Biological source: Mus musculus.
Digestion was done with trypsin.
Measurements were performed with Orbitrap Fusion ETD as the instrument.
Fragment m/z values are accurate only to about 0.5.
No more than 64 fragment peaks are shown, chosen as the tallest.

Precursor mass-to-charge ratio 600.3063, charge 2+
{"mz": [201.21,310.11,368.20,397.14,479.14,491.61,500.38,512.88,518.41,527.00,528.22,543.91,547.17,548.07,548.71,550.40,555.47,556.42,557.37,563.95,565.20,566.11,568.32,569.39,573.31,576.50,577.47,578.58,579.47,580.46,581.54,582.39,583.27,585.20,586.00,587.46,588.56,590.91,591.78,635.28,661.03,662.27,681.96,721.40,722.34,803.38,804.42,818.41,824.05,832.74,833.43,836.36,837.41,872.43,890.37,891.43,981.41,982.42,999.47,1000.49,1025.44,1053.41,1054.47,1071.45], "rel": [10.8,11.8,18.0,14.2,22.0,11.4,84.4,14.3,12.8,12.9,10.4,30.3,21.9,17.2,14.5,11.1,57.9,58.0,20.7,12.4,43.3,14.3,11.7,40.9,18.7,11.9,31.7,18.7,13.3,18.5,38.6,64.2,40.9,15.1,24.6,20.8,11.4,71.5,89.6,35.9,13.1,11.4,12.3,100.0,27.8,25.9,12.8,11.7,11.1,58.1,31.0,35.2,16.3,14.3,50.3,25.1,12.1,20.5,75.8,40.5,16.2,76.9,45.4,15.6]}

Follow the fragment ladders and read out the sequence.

For precursor m/z 600.3063 and charge 2+: neutral mass 1198.598 Da.

Start at 19.018 (water plus a proton) and follow the y series from the C-terminus:
y2 310.11: +291.09 = a mass that would fit C(+57.02) + M, or K/Q + Y
y3 397.14: +87.03 = S
y5 565.20: +168.06 = a mass that would fit A + P
y6 721.40: +156.20 = R
y7 836.36: +114.96 = D
y8 999.47: +163.11 = Y
How far from the last y ion to MH+? 200.14 = a mass that would fit A + E, or L/I + S, or T + V

b ladder, read from the N-terminal end, beginning with a proton (1.007):
b2 201.21: +200.20 = a mass that would fit A + E, or L/I + S, or T + V
b4 479.14: +277.93 = a mass that would fit D + Y, or F + M, or M + M(+15.99)
b5 635.28: +156.14 = R
b7 803.38: +168.10 = a mass that would fit A + P
b8 890.37: +86.99 = S
b9 1053.41: +163.04 = Y
From the last b ion up to MH+ less water: 128.18 = K/Q

These steps get as far as <gap 200.20>YDR<gap 168.10>SY(K/Q), leaving the gaps open.

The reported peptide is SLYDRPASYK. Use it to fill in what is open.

SL accounts for the 200.20 gap (calc. 200.116).
PA accounts for the 168.10 gap (calc. 168.090).
The peptide's calculated mass is 1198.598 Da.

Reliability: 99%
Peaks accounted for: 201.21 -> b2 | 310.11 -> y2 | 397.14 -> y3 | 479.14 -> b4 | 500.38 -> y8 2+ | 565.20 -> y5 | 566.11 -> y5 M+1 | 590.91 -> precursor-H2O 2+ | 635.28 -> b5 | 721.40 -> y6 | 722.34 -> y6 M+1 | 803.38 -> b7 | 804.42 -> b7 M+1 | 818.41 -> y7-H2O | 836.36 -> y7 | 837.41 -> y7 M+1 | 872.43 -> b8-H2O | 890.37 -> b8 | 891.43 -> b8 M+1 | 981.41 -> y8-H2O | 982.42 -> y8-NH3 | 999.47 -> y8 | 1000.49 -> y8 M+1 | 1025.44 -> a9 | 1053.41 -> b9 | 1054.47 -> b9 M+1